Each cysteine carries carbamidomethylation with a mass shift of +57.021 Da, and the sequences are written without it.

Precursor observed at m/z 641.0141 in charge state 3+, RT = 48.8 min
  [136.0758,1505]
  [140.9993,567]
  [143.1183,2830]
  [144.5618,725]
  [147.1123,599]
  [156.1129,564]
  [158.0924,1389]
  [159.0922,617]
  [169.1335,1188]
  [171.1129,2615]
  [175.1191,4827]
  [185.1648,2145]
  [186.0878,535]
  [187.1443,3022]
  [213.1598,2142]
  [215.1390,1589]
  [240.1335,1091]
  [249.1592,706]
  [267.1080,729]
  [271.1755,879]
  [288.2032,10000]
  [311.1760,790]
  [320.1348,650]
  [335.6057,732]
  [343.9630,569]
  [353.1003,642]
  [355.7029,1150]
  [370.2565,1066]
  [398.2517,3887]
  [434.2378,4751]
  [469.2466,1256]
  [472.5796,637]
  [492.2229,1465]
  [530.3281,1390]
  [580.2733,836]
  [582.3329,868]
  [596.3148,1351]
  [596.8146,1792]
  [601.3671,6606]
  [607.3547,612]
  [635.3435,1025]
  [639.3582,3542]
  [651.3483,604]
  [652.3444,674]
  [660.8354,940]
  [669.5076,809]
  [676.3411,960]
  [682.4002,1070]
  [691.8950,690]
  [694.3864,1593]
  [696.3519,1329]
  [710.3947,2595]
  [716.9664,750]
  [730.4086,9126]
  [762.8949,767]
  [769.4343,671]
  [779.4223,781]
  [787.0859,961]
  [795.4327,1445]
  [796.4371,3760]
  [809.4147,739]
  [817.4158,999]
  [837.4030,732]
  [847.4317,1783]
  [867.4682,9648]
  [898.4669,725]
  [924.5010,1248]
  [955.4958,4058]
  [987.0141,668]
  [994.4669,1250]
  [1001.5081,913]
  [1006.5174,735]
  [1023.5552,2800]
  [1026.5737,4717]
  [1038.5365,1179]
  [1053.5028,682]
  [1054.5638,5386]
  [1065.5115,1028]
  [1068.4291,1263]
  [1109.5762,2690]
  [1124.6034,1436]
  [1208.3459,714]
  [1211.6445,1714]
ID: RAAVPSGASTGVHEALELR [very strong]
Mods: none; Formula: C81H137N27O27; Calculated mass: 1920.0177 Da; Error: +1.4 ppm; Intensity explained: 66%; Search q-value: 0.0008; Observed mass: 1920.020 Da; Termini: one end was not made by the enzyme
Marked peaks: 143.1183 int(AV-CO), 158.0924 y1-NH3, 171.1129 int(AV), 175.1191 y1, 267.1080 int(HE), 271.1755 y2-NH3, 288.2032 y2, 311.1760 b7-H2O^2, 355.7029 b8^2, 370.2565 a4, 398.2517 b4, 434.2378 y7^2, 469.2466 b11-H2O^2, 530.3281 y4, 582.3329 b6, 596.3148 b13^2, 596.8146 b13^2+i, 601.3671 y5, 635.3435 precursor-NH3^3, 639.3582 b7, 660.8354 b14^2, 682.4002 a8, 696.3519 b15^2, 710.3947 b8, 730.4086 y6, 779.4223 b9-H2O, 817.4158 b17^2, 867.4682 y7, 898.4669 b10, 955.4958 b11, 1023.5552 y9, 1026.5737 a12, 1054.5638 b12, 1124.6034 y10, 1211.6445 y11

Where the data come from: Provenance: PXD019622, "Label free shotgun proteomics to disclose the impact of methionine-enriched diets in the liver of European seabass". Species of origin: Dicentrarchus labrax. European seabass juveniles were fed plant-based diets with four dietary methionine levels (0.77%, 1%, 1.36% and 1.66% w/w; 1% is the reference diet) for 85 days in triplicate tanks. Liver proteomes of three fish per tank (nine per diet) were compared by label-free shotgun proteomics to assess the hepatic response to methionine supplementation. Recorded for this sample: material: liver; time: 85 days of feeding. Enzyme: trypsin. The spectra were recorded on Q Exactive.